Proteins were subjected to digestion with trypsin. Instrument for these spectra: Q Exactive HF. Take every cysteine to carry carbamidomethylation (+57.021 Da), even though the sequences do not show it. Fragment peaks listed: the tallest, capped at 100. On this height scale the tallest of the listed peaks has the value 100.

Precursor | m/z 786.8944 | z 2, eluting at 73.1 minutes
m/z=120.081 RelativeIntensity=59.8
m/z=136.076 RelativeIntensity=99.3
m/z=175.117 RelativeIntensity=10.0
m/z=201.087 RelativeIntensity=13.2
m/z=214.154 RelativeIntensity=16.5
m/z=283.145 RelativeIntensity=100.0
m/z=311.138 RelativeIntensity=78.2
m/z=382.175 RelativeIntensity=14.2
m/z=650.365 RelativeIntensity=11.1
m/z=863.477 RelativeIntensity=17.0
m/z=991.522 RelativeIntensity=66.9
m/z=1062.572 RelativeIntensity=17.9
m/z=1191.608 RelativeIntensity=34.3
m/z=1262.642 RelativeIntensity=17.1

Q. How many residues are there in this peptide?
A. Residue count: 14.

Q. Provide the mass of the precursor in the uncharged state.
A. The calculation (m/z − 1.00728) × 2 returns 1571.774 Da.

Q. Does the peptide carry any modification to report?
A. None.

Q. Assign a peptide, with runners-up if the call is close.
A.
1. YFAEAGANVVVNYR [0.99]

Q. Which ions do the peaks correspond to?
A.
| m/z | ion |
|---|---|
| 120.08 | imm F |
| 136.08 | imm Y |
| 175.12 | y1+ |
| 201.09 | int AE |
| 283.15 | a2+ |
| 311.14 | b2+ |
| 382.18 | b3+ |
| 650.37 | y5+ |
| 863.48 | y7+ |
| 991.52 | y9+ |
| 1062.57 | y10+ |
| 1191.61 | y11+ |
| 1262.64 | y12+ |